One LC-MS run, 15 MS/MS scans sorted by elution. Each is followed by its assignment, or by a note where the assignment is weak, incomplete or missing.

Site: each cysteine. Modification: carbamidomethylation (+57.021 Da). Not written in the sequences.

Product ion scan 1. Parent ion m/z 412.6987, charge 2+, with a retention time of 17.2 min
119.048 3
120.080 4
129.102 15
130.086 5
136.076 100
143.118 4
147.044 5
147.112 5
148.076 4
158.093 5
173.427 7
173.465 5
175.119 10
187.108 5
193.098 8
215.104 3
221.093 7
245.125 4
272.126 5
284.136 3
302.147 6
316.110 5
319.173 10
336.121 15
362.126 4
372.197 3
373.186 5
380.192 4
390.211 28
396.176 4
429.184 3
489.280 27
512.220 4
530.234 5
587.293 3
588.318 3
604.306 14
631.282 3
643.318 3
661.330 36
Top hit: YGN[Deamidated]VAGSR - 0.99
Molecular formula: C34H53N11O13
Intensity explained: 75%
Taxon: Fusobacterium nucleatum
Peak annotations:
175.12,y1
319.17,y3
390.21,y4
489.28,y5
604.31,y6
661.33,y7
221.09,b2
336.12,b3
158.09,y1-NH3
245.13,y2-NH3
302.15,y3-NH3
372.20,y4-H2O
373.19,y4-NH3
643.32,y7-H2O
193.10,a2
187.11,internal N[Deamidated]V-CO
215.10,internal N[Deamidated]V
272.13,internal GN[Deamidated]V
136.08,Y immonium

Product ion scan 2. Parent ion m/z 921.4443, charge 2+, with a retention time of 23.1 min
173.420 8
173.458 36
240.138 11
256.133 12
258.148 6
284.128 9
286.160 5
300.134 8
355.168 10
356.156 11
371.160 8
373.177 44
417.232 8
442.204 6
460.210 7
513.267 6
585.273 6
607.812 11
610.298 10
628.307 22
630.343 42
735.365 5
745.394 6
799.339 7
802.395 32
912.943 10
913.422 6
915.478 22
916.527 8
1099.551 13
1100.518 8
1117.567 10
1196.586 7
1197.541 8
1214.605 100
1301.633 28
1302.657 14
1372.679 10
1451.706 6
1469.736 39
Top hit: KEDPASPW[Oxidation]LGDNVNAGR - 0.75
Peak annotations:
417.23,y4
630.34,y6
802.40,y8
915.48,y9
1117.57,y10
1214.61,y11
607.81,y11 2+
1301.63,y12
1372.68,y13
1469.74,y14
735.37,y14 2+
258.15,b2
373.18,b3
628.31,b6
286.16,y3-NH3
1099.55,y10-H2O
1100.52,y10-NH3
1196.59,y11-H2O
1451.71,y14-H2O
240.14,b2-H2O
355.17,b3-H2O
356.16,b3-NH3
610.30,b6-H2O
912.94,parent-NH3 2+
256.13,internal PAS
284.13,internal DPA
371.16,internal DPAS
585.27,internal PW[Oxidation]LGD

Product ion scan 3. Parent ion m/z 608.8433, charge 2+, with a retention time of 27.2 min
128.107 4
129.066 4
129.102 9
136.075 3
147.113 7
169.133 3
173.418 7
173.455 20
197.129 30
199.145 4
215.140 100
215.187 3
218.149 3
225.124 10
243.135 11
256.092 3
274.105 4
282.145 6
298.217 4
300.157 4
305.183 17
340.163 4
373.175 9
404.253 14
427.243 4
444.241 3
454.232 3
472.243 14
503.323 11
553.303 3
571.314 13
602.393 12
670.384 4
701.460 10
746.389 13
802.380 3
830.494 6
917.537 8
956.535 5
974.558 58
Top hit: [Acetyl]-SIGSEVVVVSAK - 0.60
Peak annotations:
147.11,y1
218.15,y2
305.18,y3
404.25,y4
503.32,y5
602.39,y6
701.46,y7
830.49,y8
917.54,y9
974.56,y10
243.14,b2
300.16,b3
129.10,y1-H2O
225.12,b2-H2O
282.15,b3-H2O
215.14,a2
199.15,internal VV
256.09,internal GSE-H2O
274.11,internal GSE
373.18,internal GSEV

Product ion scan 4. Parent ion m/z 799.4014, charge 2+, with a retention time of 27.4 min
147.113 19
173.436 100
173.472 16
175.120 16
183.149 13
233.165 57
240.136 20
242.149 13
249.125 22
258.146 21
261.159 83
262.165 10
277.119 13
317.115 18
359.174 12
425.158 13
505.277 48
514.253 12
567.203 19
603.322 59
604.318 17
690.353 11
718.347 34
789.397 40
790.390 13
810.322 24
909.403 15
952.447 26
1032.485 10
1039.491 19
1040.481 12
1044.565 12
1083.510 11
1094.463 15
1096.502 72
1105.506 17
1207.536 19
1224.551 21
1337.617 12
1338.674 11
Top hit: IFLQGSYAN[Deamidated]NTNVR - 0.95
Molecular formula: C70H108N20O23
Intensity explained: 47%
Taxon: Fusobacterium nucleatum
Peak annotations:
175.12,y1
603.32,y5
718.35,y6
789.40,y7
952.45,y8
1039.49,y9
1096.50,y10
1224.55,y11
261.16,b2
1207.54,y11-NH3
233.17,a2
790.39,parent-H2O 2+
242.15,internal LQ

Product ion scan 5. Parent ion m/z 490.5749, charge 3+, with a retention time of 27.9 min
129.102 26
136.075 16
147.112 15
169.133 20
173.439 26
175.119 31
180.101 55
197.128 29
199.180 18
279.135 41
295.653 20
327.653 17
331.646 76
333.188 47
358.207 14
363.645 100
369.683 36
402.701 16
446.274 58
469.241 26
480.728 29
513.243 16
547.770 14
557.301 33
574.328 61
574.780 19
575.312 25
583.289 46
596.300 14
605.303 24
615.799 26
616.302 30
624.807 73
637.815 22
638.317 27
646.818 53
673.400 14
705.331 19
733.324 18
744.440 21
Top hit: IM[Oxidation]ALGADAVQLGTR and a calcium ion in place of two protons (+37.947 Da), position not fixed by the fragments - 0.90
Taxon: Fusobacterium nucleatum
Peak annotations:
175.12,y1
333.19,y3
446.27,y4
574.33,y5
673.40,y6
744.44,y7
513.24,y10 2+
605.30,y12 2+
557.30,y5-NH3
596.30,y12-H2O 2+
197.13,b2-CH4SO
733.32,b8-CH4SO
469.24,parent-CH4SO 3+

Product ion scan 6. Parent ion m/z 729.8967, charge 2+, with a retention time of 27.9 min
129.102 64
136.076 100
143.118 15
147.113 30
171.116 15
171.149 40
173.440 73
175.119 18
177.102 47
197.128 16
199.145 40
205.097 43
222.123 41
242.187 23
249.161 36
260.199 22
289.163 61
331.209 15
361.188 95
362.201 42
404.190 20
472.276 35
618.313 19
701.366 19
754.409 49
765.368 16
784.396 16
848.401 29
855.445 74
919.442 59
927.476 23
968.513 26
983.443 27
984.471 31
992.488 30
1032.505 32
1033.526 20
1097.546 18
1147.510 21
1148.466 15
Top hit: VVYLETPANPN[Deamidated]LK - 0.98
Molecular formula: C67H107N15O21
Intensity explained: 37%
Taxon: Fusobacterium nucleatum
Peak annotations:
147.11,y1
260.20,y2
472.28,y4
754.41,y7
855.45,y8
199.15,b2
362.20,b3
129.10,y1-H2O
242.19,y2-H2O
171.15,a2
136.08,Y immonium

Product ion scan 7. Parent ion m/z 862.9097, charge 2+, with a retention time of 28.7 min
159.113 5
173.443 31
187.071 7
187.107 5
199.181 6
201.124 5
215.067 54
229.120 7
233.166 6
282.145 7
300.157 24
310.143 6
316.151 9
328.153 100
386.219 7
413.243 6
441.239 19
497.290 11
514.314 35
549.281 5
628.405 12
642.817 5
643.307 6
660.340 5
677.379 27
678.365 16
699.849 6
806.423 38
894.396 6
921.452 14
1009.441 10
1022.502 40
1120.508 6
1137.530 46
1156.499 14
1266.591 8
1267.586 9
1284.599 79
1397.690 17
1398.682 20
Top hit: [Acetyl]-GDIIFDTDEYPNRK - 0.85
Molecular formula: C76H113N19O27
Intensity explained: 78%
Taxon: Fusobacterium nucleatum
Peak annotations:
514.31,y4
677.38,y5
806.42,y6
921.45,y7
1022.50,y8
1137.53,y9
1284.60,y10
1397.69,y11
215.07,b2
328.15,b3
441.24,b4
497.29,y4-NH3
1120.51,y9-NH3
1266.59,y10-H2O
310.14,b3-H2O
187.07,a2
300.16,a3
413.24,a4
201.12,internal DI-CO
229.12,internal DI
1267.59,y10-H2O 13C
1398.68,y11 13C

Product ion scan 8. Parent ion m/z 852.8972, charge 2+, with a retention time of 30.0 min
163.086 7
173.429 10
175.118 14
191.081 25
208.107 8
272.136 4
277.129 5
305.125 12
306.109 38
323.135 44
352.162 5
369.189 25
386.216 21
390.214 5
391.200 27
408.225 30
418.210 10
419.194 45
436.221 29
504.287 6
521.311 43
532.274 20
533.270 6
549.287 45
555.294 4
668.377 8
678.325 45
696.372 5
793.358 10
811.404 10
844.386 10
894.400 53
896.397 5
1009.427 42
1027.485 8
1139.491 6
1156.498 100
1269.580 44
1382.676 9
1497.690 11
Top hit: no confident match

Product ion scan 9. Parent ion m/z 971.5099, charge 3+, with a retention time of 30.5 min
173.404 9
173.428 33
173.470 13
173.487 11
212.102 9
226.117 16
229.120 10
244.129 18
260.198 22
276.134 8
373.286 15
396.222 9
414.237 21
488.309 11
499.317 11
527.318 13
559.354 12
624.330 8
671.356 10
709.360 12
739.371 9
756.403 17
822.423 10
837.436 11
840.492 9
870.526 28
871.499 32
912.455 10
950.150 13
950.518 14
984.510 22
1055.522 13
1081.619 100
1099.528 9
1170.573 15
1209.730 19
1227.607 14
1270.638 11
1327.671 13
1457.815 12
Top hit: IDKGLNDLDADGVQTM[Oxidation]KPNPTLADLLK as its M+1 isotope - 0.99
Molecular formula: C125H211N33O44S
Intensity explained: 65%
Taxon: Fusobacterium nucleatum
Peak annotations:
260.20,y2
373.29,y3
488.31,y4
559.35,y5
870.53,y8
1081.62,y10
1209.73,y11
1457.82,y13
871.50,y16 2+
229.12,b2
414.24,b4
527.32,b5
756.40,b7
984.51,b9
1055.52,b10
1170.57,b11
1227.61,b12
396.22,b4-H2O
624.33,b6-NH3
739.37,b7-NH3
212.10,internal PN
244.13,internal DK

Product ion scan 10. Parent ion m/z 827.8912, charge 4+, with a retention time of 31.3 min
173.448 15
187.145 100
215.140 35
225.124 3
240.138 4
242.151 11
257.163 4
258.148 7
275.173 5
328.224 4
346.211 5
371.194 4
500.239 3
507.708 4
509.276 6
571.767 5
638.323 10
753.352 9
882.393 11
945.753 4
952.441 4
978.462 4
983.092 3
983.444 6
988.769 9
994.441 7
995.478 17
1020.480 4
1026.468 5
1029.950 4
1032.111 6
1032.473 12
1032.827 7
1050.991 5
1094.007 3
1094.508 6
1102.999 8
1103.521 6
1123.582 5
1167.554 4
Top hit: TIIQEEFDKGALDNLTETEKLEDEYAQK with a calcium ion in place of two protons (+37.947 Da); the site is not settled - 0.40
Peak annotations:
275.17,y2
346.21,y3
509.28,y4
638.32,y5
753.35,y6
882.39,y7
995.48,y8
1123.58,y9
1103.00,y19 2+
994.44,y25 3+
215.14,b2
328.22,b3
978.46,b17 2+
257.16,y2-H2O
258.15,y2-NH3
1029.95,y17-H2O 2+
1094.01,y19-H2O 2+
1094.51,y19-NH3 2+
1020.48,b18-NH3 2+
187.15,a2
1103.52,parent 3+
242.15,internal IQ
371.19,internal IQE
500.24,internal IQEE

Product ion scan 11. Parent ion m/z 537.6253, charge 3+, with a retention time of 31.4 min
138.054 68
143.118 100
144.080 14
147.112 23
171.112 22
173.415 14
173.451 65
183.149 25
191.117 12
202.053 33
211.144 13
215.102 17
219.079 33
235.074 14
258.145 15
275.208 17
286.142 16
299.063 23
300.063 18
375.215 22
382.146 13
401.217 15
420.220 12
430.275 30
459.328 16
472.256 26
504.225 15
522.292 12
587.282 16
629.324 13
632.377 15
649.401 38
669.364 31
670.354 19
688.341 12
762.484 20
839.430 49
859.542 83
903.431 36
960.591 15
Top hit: AM[Oxidation]VDAFTPIW[Trp->Kynurenin]ALKK - 0.90
Molecular formula: C75H119N17O20S
Intensity explained: 35%
Taxon: Fusobacterium nucleatum
Peak annotations:
147.11,y1
275.21,y2
459.33,y4
649.40,y5
762.48,y6
859.54,y7
430.28,y7 2+
960.59,y8
219.08,b2
632.38,y5-NH3
587.28,b6-CH4SO
286.14,internal VDA
401.22,internal PIW[Trp->Kynurenin]
472.26,internal PIW[Trp->Kynurenin]A

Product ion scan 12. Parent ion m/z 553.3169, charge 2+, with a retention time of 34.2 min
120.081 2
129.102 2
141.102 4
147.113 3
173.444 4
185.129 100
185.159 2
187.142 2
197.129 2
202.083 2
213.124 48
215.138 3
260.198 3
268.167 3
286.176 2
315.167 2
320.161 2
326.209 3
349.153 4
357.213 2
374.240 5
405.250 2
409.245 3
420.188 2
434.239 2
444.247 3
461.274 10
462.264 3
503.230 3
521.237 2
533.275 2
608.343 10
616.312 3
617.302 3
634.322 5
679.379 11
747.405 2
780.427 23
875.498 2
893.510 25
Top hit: [Delta:H(2)C(2)]-SVITAFSNIK - 0.80
Peak annotations:
147.11,y1
260.20,y2
374.24,y3
461.27,y4
608.34,y5
679.38,y6
780.43,y7
893.51,y8
213.12,b2
326.21,b3
129.10,y1-H2O
357.21,y3-NH3
444.25,y4-NH3
875.50,y8-H2O
409.25,b4-H2O
185.13,a2
197.13,internal IT-H2O
202.08,internal SN
215.14,internal IT
268.17,internal ITA-H2O
286.18,internal ITA
315.17,internal SNI
320.16,internal TAF
349.15,internal FSN
420.19,internal AFSN
120.08,F immonium

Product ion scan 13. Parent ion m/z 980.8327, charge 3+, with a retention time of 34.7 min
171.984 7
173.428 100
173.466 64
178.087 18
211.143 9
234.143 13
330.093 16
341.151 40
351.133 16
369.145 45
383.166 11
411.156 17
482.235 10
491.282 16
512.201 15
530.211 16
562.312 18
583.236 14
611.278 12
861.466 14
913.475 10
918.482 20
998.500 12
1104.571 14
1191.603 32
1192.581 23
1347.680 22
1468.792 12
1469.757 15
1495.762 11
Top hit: [Acetyl]-YYIEKPIVQGGM[Oxidation]GVGVSWDQLAGTVSK - 0.35
Peak annotations:
234.14,y2
491.28,y5
562.31,y6
918.48,y9
1104.57,y10
1191.60,y11
1347.68,y13
369.15,b2
482.24,b3
611.28,b4
351.13,b2-H2O
178.09,a1
341.15,a2
211.14,internal PI

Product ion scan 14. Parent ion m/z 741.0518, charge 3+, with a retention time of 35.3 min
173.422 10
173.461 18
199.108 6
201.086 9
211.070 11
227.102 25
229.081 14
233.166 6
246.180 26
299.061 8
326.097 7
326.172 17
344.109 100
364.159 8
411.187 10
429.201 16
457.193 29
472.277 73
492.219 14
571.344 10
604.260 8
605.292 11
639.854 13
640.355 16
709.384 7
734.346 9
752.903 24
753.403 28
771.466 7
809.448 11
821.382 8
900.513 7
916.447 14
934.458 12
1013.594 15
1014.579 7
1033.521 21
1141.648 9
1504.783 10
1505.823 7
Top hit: [Acetyl]-ADDLFIPEHQLESIVPEVK - 0.45 / [Acetyl]-ADDLFLPEHQLESIVPEVK - 0.45
Peak annotations (first sequence):
246.18,y2
472.28,y4
571.34,y5
771.47,y7
900.51,y8
1013.59,y9
1141.65,y10
639.85,y11 2+
1504.78,y13
752.90,y13 2+
809.45,y14 2+
229.08,b2
344.11,b3
457.19,b4
604.26,b5
211.07,b2-H2O
326.10,b3-H2O
201.09,a2
429.20,a4
199.11,internal PE-CO
227.10,internal PE
326.17,internal VPE
364.16,internal PEH
492.22,internal PEHQ
734.35,internal PEHQLE
640.36,y11 2+ 13C
753.40,y13 2+ 13C

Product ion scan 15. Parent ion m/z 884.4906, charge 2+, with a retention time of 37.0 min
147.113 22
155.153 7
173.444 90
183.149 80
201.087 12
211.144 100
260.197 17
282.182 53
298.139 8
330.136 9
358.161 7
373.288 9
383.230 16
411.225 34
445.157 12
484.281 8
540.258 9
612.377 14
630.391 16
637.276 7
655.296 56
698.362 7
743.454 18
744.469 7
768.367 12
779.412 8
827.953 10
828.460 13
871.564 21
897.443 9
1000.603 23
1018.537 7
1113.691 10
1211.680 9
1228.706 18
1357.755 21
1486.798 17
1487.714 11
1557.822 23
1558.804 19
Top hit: [Delta:H(2)C(2)]-LAAEEDIEKIQELLK - 0.85
Intensity explained: 77%
Taxon: Fusobacterium nucleatum
Peak annotations:
147.11,y1
260.20,y2
373.29,y3
630.39,y5
743.45,y6
871.56,y7
1000.60,y8
1113.69,y9
1228.71,y10
1357.76,y11
1486.80,y12
1557.82,y13
779.41,y13 2+
211.14,b2
282.18,b3
411.23,b4
540.26,b5
655.30,b6
768.37,b7
698.36,b12 2+
612.38,y5-H2O
1211.68,y10-NH3
637.28,b6-H2O
183.15,a2
383.23,a4
201.09,internal AE
358.16,internal EDI
445.16,internal AEED

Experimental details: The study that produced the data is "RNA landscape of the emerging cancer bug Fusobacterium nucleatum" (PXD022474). Sample species: Fusobacterium nucleatum subsp. nucleatum ATCC 23726. Experimental condition: strain: ATCC 23726. The proteins had been digested by trypsin. The mass spectrometer used was Orbitrap Fusion, with HCD as the fragmentation method.